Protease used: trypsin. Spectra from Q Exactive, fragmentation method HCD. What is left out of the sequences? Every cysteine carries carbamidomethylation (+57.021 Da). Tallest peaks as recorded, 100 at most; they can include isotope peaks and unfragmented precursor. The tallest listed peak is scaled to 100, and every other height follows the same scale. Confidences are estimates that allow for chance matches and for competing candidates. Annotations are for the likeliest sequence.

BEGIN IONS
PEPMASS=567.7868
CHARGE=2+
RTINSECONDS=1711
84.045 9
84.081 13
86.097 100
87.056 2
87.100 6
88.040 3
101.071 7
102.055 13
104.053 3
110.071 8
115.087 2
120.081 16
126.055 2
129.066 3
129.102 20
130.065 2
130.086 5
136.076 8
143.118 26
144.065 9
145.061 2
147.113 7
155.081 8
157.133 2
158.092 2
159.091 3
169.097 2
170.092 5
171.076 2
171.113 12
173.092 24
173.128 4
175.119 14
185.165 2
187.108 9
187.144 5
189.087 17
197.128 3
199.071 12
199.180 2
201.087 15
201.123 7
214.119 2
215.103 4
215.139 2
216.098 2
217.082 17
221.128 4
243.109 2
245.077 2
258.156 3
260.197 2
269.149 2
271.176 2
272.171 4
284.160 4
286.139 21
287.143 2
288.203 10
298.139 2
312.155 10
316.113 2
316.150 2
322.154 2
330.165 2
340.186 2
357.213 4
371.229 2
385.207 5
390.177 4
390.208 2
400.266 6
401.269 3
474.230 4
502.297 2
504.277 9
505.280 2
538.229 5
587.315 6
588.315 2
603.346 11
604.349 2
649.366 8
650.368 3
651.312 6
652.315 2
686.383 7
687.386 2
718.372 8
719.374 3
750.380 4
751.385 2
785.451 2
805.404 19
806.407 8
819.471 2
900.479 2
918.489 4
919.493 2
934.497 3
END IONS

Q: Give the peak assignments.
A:
175.119 → y1 +R
288.203 → y2 +I
504.277 → y4 +SE
603.346 → y5 +V
718.372 → y6 +D
805.404 → y7 +S
918.489 → y8 +L
217.082 → b2 +DT
330.165 → b3 +L
158.092 → y1-NH3
271.176 → y2-NH3
900.479 → y8-H2O
199.071 → b2-H2O
312.155 → b3-H2O
88.040 → a1
189.087 → a2
298.139 → LSD-H2O internal
316.150 → LSD internal
84.045 → E-H2O immonium
86.097 → L/I immonium
102.055 → E immonium
87.100 → L/I immonium 13C
505.280 → y4 13C
604.349 → y5 13C
719.374 → y6 13C
806.407 → y7 13C
919.493 → y8 13C

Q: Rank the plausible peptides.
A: DTLSDVSEIR
Confidence: confident
Likely interfering peptide: GIDVVLSEM(ox)R (2+), giving b2 171.113, b3 286.139, y2 322.154, b4 385.207, y4 538.229, y5 651.312, y6 750.380